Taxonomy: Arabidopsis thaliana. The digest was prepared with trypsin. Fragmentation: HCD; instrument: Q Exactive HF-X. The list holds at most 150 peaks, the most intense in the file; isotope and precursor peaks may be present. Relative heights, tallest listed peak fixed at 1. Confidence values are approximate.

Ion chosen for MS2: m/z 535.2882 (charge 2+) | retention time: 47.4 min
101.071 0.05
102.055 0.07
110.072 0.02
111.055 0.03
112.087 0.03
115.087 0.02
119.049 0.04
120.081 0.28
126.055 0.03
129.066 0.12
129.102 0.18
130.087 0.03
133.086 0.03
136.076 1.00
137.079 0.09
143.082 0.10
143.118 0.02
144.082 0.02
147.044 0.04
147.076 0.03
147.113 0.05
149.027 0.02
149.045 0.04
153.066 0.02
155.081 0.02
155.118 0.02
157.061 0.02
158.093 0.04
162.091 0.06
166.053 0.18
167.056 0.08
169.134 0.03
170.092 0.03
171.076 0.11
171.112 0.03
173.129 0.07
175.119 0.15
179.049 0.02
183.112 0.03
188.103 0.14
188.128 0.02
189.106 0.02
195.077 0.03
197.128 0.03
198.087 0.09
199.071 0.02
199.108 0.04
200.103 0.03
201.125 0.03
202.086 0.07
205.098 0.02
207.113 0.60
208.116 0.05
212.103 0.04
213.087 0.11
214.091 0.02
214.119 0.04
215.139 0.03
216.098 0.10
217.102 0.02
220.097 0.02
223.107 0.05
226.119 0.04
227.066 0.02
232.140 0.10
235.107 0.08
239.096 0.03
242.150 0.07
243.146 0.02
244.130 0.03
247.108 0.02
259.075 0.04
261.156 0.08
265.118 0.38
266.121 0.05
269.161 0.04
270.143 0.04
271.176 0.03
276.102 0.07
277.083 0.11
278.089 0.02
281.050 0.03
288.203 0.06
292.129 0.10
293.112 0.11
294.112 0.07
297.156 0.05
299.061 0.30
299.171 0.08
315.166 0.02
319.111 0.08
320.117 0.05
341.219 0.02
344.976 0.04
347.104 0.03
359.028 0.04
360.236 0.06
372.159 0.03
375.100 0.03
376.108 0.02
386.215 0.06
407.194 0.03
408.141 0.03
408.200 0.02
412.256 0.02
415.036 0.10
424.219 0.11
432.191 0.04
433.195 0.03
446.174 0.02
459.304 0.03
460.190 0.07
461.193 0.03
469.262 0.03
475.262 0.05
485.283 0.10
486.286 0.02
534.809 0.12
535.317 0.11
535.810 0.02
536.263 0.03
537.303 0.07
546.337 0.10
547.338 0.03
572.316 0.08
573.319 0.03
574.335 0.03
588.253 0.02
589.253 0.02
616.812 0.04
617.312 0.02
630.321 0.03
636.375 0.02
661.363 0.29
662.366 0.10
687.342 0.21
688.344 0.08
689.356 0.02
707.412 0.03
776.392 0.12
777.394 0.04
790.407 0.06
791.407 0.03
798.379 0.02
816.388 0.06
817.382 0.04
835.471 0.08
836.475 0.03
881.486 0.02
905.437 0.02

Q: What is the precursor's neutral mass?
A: First m/z − 1.00728, then × 2: 1068.562 Da.

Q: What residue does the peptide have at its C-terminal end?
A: It is lysine (K).

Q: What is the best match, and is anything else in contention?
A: SFGAAVIYNK (99%)

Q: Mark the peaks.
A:
- 147.11: y(1)
- 261.16: y(2)
- 424.22: y(3)
- 537.30: y(4)
- 636.38: y(5)
- 707.41: y(6)
- 835.47: y(8)
- 235.11: b(2)
- 292.13: b(3)
- 129.10: y(1)-18
- 130.09: y(1)-17
- 243.15: y(2)-18
- 244.13: y(2)-17
- 407.19: y(3)-17
- 207.11: a(2)
- 200.10: int GAA
- 242.15: int AAV
- 299.17: int GAAV
- 120.08: immonium F
- 136.08: immonium Y
- 137.08: immonium Y 13C
- 208.12: a(2) 13C
- 836.48: y(8) 13C

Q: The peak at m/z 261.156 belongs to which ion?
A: The peak at m/z 261.156 is the ion y(2), which here means the last 2 residues (NK), charge 1+.